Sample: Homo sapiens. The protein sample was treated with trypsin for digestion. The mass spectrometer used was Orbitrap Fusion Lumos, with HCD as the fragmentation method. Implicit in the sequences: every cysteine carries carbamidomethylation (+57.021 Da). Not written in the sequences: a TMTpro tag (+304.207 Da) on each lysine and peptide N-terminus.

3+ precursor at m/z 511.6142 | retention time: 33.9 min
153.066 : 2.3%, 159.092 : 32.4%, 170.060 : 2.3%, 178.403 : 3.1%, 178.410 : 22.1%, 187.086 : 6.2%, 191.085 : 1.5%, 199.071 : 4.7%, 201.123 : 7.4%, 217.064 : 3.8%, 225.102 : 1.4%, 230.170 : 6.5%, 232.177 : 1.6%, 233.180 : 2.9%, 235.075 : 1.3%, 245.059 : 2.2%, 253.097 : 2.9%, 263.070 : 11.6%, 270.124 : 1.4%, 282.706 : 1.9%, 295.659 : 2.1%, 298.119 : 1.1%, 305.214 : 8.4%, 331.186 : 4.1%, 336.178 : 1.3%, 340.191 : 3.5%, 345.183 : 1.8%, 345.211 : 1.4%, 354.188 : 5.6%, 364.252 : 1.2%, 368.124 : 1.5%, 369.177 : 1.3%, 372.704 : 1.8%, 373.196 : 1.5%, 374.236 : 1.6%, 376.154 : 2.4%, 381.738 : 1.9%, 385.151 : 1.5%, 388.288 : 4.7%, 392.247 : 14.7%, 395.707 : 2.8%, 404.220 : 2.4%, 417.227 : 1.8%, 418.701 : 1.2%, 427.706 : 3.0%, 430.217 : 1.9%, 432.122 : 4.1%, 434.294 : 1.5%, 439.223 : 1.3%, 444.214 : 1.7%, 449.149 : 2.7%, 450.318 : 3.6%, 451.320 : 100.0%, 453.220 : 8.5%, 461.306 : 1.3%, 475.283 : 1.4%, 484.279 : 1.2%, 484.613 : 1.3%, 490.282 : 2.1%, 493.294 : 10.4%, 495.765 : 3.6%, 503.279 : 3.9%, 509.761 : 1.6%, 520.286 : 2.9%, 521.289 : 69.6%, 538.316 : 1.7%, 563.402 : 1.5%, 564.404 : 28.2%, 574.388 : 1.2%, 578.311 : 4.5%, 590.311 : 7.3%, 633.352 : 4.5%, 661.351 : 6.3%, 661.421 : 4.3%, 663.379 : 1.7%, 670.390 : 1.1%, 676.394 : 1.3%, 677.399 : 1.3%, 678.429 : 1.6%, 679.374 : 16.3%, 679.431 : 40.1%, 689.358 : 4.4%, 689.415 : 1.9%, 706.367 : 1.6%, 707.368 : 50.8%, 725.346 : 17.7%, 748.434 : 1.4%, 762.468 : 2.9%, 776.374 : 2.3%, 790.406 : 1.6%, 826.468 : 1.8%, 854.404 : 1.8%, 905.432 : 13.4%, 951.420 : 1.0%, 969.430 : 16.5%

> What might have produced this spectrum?
SEWM[+15.9949]DLK (near certain, 99%)

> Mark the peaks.
159.092 W immonium
235.075 internal-M[+15.9949]D-CO
263.070 internal-M[+15.9949]D
282.706 y2^2
305.214 intact tag
364.252 a1
376.154 internal-M[+15.9949]DL
392.247 b1
434.294 y1-NH3
449.149 internal-WM[+15.9949]D
451.320 y1
490.282 prec-CH4SO^3
493.294 a2
503.279 b2-H2O
521.289 b2
564.404 y2
661.421 y3-H2O
679.374 a3
679.431 y3
689.358 b3-H2O
707.368 b3
762.468 y4-CH4SO
790.406 b4-CH4SO
826.468 y4
854.404 b4
905.432 b5-CH4SO
951.420 b5-H2O
969.430 b5

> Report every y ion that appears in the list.
y1, y2, y3 and y4.